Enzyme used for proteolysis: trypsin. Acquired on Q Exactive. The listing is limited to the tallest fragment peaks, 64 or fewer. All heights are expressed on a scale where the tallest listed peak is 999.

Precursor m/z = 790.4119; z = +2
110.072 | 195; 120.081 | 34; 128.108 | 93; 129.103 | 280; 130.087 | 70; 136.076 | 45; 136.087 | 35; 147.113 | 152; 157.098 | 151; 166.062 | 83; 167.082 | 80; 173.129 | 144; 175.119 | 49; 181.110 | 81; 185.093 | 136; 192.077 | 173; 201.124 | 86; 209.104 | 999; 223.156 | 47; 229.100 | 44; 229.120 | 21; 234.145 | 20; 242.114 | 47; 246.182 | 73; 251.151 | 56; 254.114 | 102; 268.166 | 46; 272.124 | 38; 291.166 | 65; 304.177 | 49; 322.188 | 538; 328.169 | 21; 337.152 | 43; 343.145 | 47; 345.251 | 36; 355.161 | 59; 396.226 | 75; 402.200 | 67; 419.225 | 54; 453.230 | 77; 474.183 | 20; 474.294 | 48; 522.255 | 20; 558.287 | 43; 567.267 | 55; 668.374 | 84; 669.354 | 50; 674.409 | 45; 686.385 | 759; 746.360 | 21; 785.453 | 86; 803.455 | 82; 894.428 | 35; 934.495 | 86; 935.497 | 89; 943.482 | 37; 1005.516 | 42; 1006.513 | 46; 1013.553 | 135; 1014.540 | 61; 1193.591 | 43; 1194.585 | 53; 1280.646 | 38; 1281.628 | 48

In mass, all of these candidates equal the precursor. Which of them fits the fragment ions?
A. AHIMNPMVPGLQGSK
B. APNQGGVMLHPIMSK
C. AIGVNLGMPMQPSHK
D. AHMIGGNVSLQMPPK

A: AHIMNPMVPGLQGSK. The counts of b and y ions that match are 12 for A, 2 for B, 1 for C and 5 for D.

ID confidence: confident
Fragment ions: 209.104 [b2] | 686.385 [y7] | 322.188 [b3] | 129.103 [y1-H2O] | 110.072 [Imm-H] | 147.113 [y1] | 1013.553 [y10] | 785.453 [y8] | 668.374 [y7-H2O] | 181.110 [a2] | 453.230 [b4] | 396.226 [internal PGLQ] | 130.087 [y1-NH3] | 402.200 [y4-NH3] | 291.166 [y3] | 251.151 [internal HI] | 567.267 [b5] | 419.225 [y4] | 669.354 [y7-NH3] | 304.177 [b3-H2O] | 223.156 [internal HI-CO] | 343.145 [internal MNP] | 268.166 [internal PGL] | 229.100 [internal PM] | 894.428 [b8] | 328.169 [internal PMV] | 234.145 [y2] | 474.183 [internal MNPM]